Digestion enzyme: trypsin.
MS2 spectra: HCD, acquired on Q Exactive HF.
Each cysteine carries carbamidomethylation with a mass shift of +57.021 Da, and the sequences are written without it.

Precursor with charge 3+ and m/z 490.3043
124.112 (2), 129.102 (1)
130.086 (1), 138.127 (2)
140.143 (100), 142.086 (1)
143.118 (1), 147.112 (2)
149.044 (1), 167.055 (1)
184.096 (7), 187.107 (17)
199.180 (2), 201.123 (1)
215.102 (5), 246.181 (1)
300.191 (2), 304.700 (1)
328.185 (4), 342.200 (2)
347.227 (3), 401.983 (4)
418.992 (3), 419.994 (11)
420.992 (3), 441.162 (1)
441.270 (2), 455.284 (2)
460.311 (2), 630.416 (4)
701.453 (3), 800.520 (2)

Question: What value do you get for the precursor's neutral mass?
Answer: Taking the proton mass 1.00728 off the m/z and then multiplying by 3 gives 1467.891 Da.

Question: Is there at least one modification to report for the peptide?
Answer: Yes, this peptide carries succinylation on K5.

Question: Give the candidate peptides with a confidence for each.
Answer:
1. DVILK[Succinyl]VAGILTVK (prob. 0.99)

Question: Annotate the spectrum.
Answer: y1-18 (129.102); y1-17 (130.086); y1 (147.112); a2 (187.107); b2 (215.102); y2 (246.181); a3 (300.191); b3 (328.185); y3 (347.227); b4 (441.270); ILK[Succinyl] internal (455.284); y4 (460.311); y6 (630.416); y7 (701.453); y8 (800.520)

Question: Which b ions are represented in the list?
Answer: b2, b3 and b4.

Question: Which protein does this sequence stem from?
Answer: Aconitate hydratase, mitochondrial (Aco2, Q99KI0), residues 246 to 258.

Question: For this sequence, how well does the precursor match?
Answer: Expected m/z 490.3044; deviation -0.1 ppm.

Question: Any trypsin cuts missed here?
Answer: No missed cleavages.